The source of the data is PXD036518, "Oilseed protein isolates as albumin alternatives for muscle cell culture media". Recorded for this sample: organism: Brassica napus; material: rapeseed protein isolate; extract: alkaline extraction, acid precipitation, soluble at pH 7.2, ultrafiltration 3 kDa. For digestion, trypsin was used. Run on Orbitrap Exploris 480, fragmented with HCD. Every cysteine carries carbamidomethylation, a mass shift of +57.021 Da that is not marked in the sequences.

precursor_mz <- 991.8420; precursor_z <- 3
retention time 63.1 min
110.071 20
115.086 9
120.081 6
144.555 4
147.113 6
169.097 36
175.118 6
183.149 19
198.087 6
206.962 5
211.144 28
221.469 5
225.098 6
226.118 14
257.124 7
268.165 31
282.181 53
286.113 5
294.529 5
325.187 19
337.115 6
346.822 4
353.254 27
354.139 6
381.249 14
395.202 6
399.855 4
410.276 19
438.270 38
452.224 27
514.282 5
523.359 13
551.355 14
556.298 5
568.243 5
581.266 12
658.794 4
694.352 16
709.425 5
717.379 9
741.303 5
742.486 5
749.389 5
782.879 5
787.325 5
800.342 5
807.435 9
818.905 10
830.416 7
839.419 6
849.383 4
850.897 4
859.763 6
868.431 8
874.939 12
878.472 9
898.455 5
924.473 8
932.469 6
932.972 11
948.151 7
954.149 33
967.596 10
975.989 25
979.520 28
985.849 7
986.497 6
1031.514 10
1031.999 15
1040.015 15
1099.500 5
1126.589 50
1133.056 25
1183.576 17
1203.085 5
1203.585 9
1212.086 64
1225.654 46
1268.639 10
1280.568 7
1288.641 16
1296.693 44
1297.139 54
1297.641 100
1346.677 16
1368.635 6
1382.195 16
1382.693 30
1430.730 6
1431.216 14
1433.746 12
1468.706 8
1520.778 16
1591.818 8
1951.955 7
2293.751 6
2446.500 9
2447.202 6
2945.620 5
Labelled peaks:
| m/z | ion |
|---|---|
| 175.118 | y1 +R |
| 395.202 | y3 +GY |
| 452.224 | y4 +G |
| 581.266 | y5 +E |
| 694.352 | y6 +L |
| 807.435 | y7 +L |
| 878.472 | y8 +A |
| 979.520 | y9 +T |
| 1126.589 | y10 +F |
| 1225.654 | y11 +V |
| 1296.693 | y12 +A |
| 1433.746 | y13 +H |
| 717.379 | y13²⁺ |
| 1520.778 | y14 +S |
| 1591.818 | y15 +A |
| 932.469 | y18²⁺ +GSQ |
| 975.989 | y19²⁺ +S |
| 1040.015 | y20²⁺ +Q |
| 1133.056 | y21²⁺ +W |
| 1183.576 | y22²⁺ +T |
| 1212.086 | y23²⁺ +G |
| 1268.639 | y24²⁺ +L |
| 1297.139 | y25²⁺ +G |
| 1346.677 | y26²⁺ +V |
| 1382.195 | y27²⁺ +A |
| 1430.730 | y28²⁺ +P |
| 954.149 | y28³⁺ |
| 211.144 | b2 +IP |
| 282.181 | b3 +A |
| 381.249 | b4 +V |
| 438.270 | b5 +G |
| 551.355 | b6 +L |
| 709.425 | b8 +GT |
| 1382.693 | b14 |
| 839.419 | b17²⁺ +ASH |
| 874.939 | b18²⁺ +A |
| 924.473 | b19²⁺ +V |
| 1203.085 | y23-H2O²⁺ |
| 1203.585 | y23-NH3²⁺ |
| 830.416 | b17-H2O²⁺ |
| 183.149 | a2 |
| 353.254 | a4 |
| 410.276 | a5 |
| 523.359 | a6 |
| 985.849 | precursor-H2O³⁺ |
| 169.097 | int. PA |
| 225.098 | int. SH |
| 268.165 | int. PAV |
| 325.187 | int. PAVG |
| 110.071 | imm H |
| 120.081 | imm F |
| 932.972 | y18²⁺+i |
| 1297.641 | y25²⁺+i |
Possible identities:
#1 IPAVGLGTWQSGSQASHAVFTALLEGGYR (99%)
Theoretical neutral mass: 2972.5145 Da; Error: -3.5 ppm; Share of listed intensity explained: 78%; Bonds covered: 25 of 28